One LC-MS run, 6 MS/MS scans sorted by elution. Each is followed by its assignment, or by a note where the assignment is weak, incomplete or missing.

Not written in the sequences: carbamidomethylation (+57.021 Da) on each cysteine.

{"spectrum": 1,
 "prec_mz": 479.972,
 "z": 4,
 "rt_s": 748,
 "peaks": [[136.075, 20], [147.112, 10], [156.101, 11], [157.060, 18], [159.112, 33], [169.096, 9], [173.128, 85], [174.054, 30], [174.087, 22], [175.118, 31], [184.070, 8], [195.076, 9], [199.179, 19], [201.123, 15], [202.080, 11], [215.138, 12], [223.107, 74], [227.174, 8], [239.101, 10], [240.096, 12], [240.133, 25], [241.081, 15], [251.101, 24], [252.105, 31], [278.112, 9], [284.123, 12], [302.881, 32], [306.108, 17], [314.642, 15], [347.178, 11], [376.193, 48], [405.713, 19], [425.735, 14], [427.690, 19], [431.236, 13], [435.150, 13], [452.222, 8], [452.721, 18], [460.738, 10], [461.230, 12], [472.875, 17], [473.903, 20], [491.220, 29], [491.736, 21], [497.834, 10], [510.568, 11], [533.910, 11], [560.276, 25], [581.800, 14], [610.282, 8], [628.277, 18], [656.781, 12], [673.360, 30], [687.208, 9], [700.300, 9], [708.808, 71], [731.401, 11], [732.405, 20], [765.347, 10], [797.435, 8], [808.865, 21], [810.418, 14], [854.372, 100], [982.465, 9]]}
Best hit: NSVSLSW[+31.9898]EKPEHDGGSR
Confidence: good, 85%
Other candidates: -
PTMs: dioxidation on W7
Monoisotopic mass: 1915.8660 Da
Explained intensity: 38%
Protein's organism: Mus musculus
Fragment annotation:
- a2, 174.087
- y1, 175.118
- b2-H2O, 184.070
- b2, 202.080
- b3-NH3, 284.123
- y6++, 314.642
- y4, 376.193
- y8++, 427.690
- int. SW[+31.9898]E, 435.150
- y12+++, 472.875
- y5, 491.220
- y9++, 491.736
- y13+++, 510.568
- y6, 628.277
- y11-NH3++, 656.781
- y12-NH3++, 700.300
- y12++, 708.808
- y13++, 765.347
- y14++, 808.865
- y8, 854.372
- y9, 982.465

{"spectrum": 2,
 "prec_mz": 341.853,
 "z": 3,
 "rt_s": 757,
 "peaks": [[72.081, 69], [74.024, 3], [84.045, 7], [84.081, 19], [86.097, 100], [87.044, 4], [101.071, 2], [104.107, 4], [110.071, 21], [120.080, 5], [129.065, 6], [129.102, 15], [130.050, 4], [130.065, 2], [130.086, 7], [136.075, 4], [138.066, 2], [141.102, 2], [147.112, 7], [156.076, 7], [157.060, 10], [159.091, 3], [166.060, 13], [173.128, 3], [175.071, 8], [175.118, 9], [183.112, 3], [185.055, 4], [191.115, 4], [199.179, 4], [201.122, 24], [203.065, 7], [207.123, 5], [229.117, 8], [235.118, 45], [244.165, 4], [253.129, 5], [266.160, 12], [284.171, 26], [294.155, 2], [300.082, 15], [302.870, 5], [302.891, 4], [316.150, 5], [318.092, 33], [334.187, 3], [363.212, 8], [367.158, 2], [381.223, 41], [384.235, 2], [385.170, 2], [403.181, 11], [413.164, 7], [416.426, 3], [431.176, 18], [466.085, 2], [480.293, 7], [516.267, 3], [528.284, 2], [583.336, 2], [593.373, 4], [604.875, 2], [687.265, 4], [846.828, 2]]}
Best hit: N[+0.9840]SDIIVPHK
Confidence: firm, 99%
Other candidates: -
PTMs: deamidation on N1
Monoisotopic mass: 1022.5397 Da
Explained intensity: 79%
Protein's organism: Mus musculus
Fragment annotation:
- V immonium, 72.081
- K-NH3 immonium, 84.081
- L/I immonium, 86.097
- H immonium, 110.071
- y1-H2O, 129.102
- y1-NH3, 130.086
- y1, 147.112
- a2, 175.071
- b2-H2O, 185.055
- y3++, 191.115
- int. DI-CO, 201.122
- b2, 203.065
- int. PH-CO, 207.123
- int. DI, 229.117
- int. PH, 235.118
- y2-H2O, 266.160
- y2, 284.171
- b3-H2O, 300.082
- int. SDI, 316.150
- b3, 318.092
- int. VPH, 334.187
- y3-H2O, 363.212
- y3, 381.223
- a4, 403.181
- b4-H2O, 413.164
- b4, 431.176
- y4, 480.293
- y5, 593.373

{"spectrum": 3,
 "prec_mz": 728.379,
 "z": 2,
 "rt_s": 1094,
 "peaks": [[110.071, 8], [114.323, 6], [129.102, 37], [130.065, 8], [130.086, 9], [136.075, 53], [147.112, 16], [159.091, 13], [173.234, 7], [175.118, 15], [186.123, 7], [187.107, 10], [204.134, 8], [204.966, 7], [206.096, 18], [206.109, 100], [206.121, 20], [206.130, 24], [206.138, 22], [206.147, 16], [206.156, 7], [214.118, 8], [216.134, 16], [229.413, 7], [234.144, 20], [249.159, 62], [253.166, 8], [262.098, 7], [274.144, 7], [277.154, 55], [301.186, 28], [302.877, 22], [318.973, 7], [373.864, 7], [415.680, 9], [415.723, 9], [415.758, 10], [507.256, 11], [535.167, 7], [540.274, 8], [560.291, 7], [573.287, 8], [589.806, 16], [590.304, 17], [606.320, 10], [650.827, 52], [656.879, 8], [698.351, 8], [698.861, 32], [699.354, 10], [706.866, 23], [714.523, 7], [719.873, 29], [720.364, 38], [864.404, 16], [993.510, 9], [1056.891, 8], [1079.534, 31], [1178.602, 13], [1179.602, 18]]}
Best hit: YLVSKEEVSWSK as its M+1 isotope
Confidence: firm, 99%
Other candidates: -
PTMs: none
Monoisotopic mass: 1453.7453 Da
Explained intensity: 39%
Protein's organism: Mus musculus
Fragment annotation:
- y1-H2O, 129.102
- y1-NH3, 130.086
- Y immonium, 136.075
- y1, 147.112
- W immonium, 159.091
- y2-H2O, 216.134
- y2, 234.144
- a2, 249.159
- b2, 277.154
- y4, 507.256
- y9++, 540.274
- y10++, 589.806
- y10++ iso1, 590.304
- y5, 606.320
- y7, 864.404
- y9, 1079.534
- y10, 1178.602
- y10 iso1, 1179.602

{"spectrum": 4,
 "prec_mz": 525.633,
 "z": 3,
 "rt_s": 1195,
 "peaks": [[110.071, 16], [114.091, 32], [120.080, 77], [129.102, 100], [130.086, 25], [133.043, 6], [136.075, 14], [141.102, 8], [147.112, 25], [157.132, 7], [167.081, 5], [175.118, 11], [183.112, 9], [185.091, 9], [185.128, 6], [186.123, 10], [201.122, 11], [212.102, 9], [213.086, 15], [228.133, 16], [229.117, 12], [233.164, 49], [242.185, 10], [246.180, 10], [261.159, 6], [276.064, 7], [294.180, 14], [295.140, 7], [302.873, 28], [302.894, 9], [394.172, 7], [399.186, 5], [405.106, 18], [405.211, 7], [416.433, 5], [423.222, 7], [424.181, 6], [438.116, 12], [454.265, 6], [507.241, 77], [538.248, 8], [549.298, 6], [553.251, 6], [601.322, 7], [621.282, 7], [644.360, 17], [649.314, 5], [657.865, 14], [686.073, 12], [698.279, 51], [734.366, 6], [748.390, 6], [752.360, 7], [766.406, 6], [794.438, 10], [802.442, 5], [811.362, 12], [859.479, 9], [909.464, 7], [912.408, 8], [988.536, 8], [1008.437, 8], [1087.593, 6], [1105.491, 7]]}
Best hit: FILNVQ[+0.9840]SKPTAEVK
Confidence: good, 95%
Other candidates: -
PTMs: deamidation on Q6
Monoisotopic mass: 1573.8716 Da
Explained intensity: 38%
Protein's organism: Mus musculus
Fragment annotation:
- F immonium, 120.080
- y1-H2O, 129.102
- y1-NH3, 130.086
- y1, 147.112
- a2, 233.164
- y2, 246.180
- b2, 261.159
- int. PTAE, 399.186
- y11++, 601.322
- y6, 644.360
- y12++, 657.865
- y8, 859.479
- y9, 988.536
- y10, 1087.593

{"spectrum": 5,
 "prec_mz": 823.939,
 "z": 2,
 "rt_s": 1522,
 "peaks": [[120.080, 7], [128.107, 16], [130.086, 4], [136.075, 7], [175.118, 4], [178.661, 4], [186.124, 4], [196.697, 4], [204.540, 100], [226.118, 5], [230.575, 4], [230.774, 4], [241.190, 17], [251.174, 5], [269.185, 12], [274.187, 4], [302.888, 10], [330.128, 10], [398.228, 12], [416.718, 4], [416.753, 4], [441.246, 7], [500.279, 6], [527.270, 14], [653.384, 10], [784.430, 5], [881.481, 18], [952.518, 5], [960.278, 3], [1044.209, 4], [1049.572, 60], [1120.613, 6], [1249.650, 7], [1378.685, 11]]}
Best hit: [+42.0106]-IIEEAPAPGINPEVR
Confidence: good, 85%
Other candidates: -
PTMs: acetylation on the N-terminus
Monoisotopic mass: 1645.8675 Da
Explained intensity: 57%
Protein's organism: Mus musculus
Fragment annotation:
- a1, 128.107
- y1, 175.118
- int. APG, 226.118
- a2, 241.190
- b2-H2O, 251.174
- b2, 269.185
- y2, 274.187
- int. EEA, 330.128
- b3, 398.228
- y8++, 441.246
- y4, 500.279
- b4, 527.270
- y7, 784.430
- y8, 881.481
- y9, 952.518
- y10, 1049.572
- y11, 1120.613
- y12, 1249.650
- y13, 1378.685

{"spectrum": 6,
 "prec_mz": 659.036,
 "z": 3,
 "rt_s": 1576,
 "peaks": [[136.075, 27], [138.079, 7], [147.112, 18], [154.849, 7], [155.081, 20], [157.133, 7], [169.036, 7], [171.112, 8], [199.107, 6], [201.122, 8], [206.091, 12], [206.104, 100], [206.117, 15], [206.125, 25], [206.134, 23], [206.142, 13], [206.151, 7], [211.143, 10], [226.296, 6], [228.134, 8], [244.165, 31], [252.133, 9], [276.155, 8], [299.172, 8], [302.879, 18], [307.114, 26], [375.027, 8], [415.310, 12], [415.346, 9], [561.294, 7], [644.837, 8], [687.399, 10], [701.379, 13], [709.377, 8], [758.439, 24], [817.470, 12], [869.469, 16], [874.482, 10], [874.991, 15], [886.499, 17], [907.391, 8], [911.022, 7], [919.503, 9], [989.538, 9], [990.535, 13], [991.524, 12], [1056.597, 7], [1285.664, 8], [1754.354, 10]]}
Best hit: GPPPTLNLQAVQAQTTLPK as its M+1 isotope
Confidence: fair, 80%
Other candidates: GPPPTLN[+0.9840]LQAVQAQTTLPK, speculative, 5%
Protein's organism: Mus musculus
Fragment annotation, assuming the first:
- y1, 147.112
- b2, 155.081
- y2, 244.165
- b3, 252.133
- int. QAV, 299.172
- y6, 687.399
- y7, 758.439
- y8-NH3, 869.469
- y8, 886.499
- b10, 989.538
- b10 iso1, 990.535
- y10, 1056.597

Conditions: Organism(s): Mus musculus. Heart lysates in RIPA buffer immunoprecipitated with anti-DBT, anti-MCCA or IgG on protein G beads; tryptic peptides analysed label-free by nanoLC C18 on Q Exactive HF, positive ESI, data-dependent acquisition. Digestion enzyme: trypsin. Method used for fragmentation: HCD.